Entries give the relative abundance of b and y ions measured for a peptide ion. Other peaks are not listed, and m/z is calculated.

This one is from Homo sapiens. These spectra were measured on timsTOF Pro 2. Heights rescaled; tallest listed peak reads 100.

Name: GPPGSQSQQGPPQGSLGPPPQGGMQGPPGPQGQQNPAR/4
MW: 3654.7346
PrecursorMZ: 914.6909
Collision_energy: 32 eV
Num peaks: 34
309.156 53 b_4
343.209 65 y_3
385.699 89 y_7 2+
396.188 35 b_5
457.252 56 y_4
498.254 65 y_9 2+
524.246 57 b_6
575.292 54 y_11 2+
585.310 40 y_5
611.278 67 b_7
623.818 88 y_12 2+
652.329 35 y_13 2+
713.369 36 y_6
716.358 53 y_14 2+
739.337 48 b_8
770.390 22 y_7
781.878 48 y_15 2+
867.396 29 b_9
898.449 58 y_8
924.417 39 b_10
951.455 42 y_19 2+
995.502 76 y_9
999.982 100 y_20 2+
1021.470 27 b_11
1048.508 44 y_21 2+
1052.523 39 y_10
1077.019 48 y_22 2+
1149.576 28 y_11
1246.581 45 b_13
1303.650 22 y_13
1318.143 84 y_27 2+
1390.635 12 b_15
1503.719 37 b_16
1560.740 29 b_17

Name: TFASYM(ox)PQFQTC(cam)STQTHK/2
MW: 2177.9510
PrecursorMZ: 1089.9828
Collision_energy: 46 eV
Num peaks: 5
861.388 79 y_7
942.403 79 b_8
1089.471 66 b_9
1090.495 100 y_9
1237.563 46 y_10

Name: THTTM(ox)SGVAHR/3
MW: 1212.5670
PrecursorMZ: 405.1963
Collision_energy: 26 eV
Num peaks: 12
312.178 82 y_2
313.672 100 y_6 2+
340.162 55 b_3
383.215 79 y_3
387.190 52 y_7 2+
441.209 64 b_4
482.283 51 y_4
539.305 33 y_5
588.245 63 b_5
626.337 55 y_6
732.298 17 b_7
831.367 59 b_8

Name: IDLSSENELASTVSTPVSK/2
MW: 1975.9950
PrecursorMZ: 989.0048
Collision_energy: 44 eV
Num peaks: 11
430.266 100 y_4
516.266 77 b_5
531.314 60 y_5
618.346 38 y_6
645.309 34 b_6
717.414 43 y_7
888.395 14 b_8
976.531 51 y_10
1001.479 43 b_9
1072.516 28 b_10
1218.658 58 y_12